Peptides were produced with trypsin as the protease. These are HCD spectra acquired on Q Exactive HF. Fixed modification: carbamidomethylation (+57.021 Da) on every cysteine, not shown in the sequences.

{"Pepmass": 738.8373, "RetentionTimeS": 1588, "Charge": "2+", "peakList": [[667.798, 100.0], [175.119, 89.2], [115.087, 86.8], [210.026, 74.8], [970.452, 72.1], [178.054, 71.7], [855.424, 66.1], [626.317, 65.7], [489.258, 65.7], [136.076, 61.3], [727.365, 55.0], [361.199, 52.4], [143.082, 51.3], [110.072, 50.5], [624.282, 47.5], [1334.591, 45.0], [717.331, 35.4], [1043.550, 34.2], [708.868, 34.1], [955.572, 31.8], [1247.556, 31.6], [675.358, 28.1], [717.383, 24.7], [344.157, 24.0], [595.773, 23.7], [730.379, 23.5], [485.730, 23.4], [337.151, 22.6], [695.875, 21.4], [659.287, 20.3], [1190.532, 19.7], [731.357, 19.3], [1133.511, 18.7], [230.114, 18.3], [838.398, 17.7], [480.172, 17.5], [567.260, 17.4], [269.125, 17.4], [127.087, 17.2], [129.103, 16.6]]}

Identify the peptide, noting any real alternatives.
[+43.0058]-VSGGYDQTHQWR
Estimated confidence: 0.90

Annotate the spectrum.
imm. H at 110.072; a1+ at 115.087; imm. Y at 136.076; b1+ at 143.082; y1+ at 175.119; b2+ at 230.114; b3-H2O+ at 269.125; b4+ at 344.157; y2+ at 361.199; y7++ at 485.730; y3+ at 489.258; y8++ at 567.260; y9++ at 595.773; y10++ at 624.282; y4+ at 626.317; y11-NH3++ at 659.287; y11++ at 667.798; y5+ at 727.365; y6-NH3+ at 838.398; y6+ at 855.424; y7+ at 970.452; y8+ at 1133.511; y9+ at 1190.532; y10+ at 1247.556; y11+ at 1334.591

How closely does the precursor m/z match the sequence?
The computed m/z is 738.8344; the error is therefore +4.0 ppm.

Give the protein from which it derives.
Putative TonB-dependent receptor (NITINOP_1937, A0A0S4KUC9), residues 222 to 233.

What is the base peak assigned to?
Ion y11++ is the peak at m/z 667.798: the last 11 residues (SGGYDQTHQWR), charge 2+.